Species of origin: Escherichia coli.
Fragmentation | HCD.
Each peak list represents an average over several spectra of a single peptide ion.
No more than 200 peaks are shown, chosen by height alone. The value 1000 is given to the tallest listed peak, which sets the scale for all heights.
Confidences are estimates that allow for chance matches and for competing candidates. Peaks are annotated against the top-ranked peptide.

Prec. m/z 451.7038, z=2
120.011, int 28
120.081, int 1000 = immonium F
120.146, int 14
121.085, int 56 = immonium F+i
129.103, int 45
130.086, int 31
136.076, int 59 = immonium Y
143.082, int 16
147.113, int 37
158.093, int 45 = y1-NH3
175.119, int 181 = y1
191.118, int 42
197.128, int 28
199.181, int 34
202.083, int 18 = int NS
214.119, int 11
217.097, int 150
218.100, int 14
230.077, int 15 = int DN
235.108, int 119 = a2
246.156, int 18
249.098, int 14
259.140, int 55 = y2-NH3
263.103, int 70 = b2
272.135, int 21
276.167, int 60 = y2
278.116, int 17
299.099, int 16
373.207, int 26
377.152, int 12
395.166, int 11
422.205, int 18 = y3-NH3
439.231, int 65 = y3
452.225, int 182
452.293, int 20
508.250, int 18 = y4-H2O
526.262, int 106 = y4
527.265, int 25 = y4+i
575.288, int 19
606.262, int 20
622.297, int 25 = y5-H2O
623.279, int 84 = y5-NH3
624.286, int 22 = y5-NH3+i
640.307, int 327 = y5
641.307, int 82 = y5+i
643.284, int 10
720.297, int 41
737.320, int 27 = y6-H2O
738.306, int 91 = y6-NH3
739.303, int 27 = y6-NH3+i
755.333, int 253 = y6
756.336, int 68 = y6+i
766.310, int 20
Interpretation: FDNSYTR - secure
Formula: C39H55N11O14
Explained intensity: 77%
Backbone bonds with an ion: 6 of 6
Protein match: FKBP-type peptidyl-prolyl cis-trans isomerase FkpA (fkpA, P45523)
Taxon: Escherichia coli
Order taken from the database: none